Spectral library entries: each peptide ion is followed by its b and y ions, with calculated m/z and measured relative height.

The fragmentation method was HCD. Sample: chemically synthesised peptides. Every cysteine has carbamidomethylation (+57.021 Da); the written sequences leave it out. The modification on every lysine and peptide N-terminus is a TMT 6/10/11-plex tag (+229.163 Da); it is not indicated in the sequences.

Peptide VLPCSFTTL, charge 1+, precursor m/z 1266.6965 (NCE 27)
329.239: 290 (b1) | 442.323: 999 (b2) | 539.375: 30 (b3) | 699.406: 120 (b4) | 786.438: 150 (b5)
825.381: 490 (y7) | 933.507: 230 (b6) | 938.465: 240 (y8) | 1034.554: 220 (b7) | 1135.602: 190 (b8)

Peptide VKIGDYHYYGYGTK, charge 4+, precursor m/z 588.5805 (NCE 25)
239.165: 20 (y2(2+)) | 349.208: 20 (y4(2+)) | 376.276: 180 (y1) | 400.294: 20 (b3(2+)) | 424.589: 679 (b7(3+))
459.250: 100 (y6(2+)) | 477.323: 160 (y2) | 478.943: 819 (b8(3+)) | 486.318: 809 (b5(2+)) | 533.297: 659 (b9(3+))
534.345: 999 (y3) | 540.782: 100 (y7(2+)) | 552.305: 859 (b10(3+)) | 567.850: 370 (b6(2+)) | 606.659: 340 (b11(3+))
609.311: 20 (y8(2+)) | 625.666: 250 (b12(3+)) | 636.379: 829 (b7(2+)) | 659.349: 60 (b13(3+)) | 690.843: 300 (y9(2+))
697.408: 280 (y4) | 717.911: 180 (b8(2+)) | 754.430: 859 (y5) | 799.443: 30 (b9(2+)) | 827.953: 100 (b10(2+))
917.493: 470 (y6) | 1080.556: 90 (y7)

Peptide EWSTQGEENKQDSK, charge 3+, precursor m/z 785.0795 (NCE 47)
359.213: 999 (b1) | 376.276: 180 (y1) | 463.308: 470 (y2) | 545.292: 210 (b2) | 578.335: 100 (y3)
589.351: 10 (y6(2+)) | 632.324: 140 (b3) | 706.393: 90 (y4) | 733.372: 60 (b4) | 861.430: 50 (b5)
918.452: 40 (b6) | 1047.495: 30 (b7) | 1176.537: 20 (b8) | 1290.580: 20 (b9)

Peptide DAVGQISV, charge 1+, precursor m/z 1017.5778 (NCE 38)
205.118: 30 (y2) | 345.197: 719 (b1) | 416.234: 999 (b2) | 515.303: 490 (b3) | 572.324: 440 (b4)
700.383: 649 (b5) | 813.467: 90 (b6) | 900.499: 30 (b7)

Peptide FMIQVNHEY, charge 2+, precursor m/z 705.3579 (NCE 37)
182.081: 30 (y1) | 377.239: 230 (b1) | 448.183: 100 (y3) | 508.279: 589 (b2) | 550.300: 60 (b7(2+))
562.226: 20 (y4) | 614.821: 20 (b8(2+)) | 621.363: 629 (b3) | 749.422: 999 (b4) | 848.490: 400 (b5)
962.533: 519 (b6)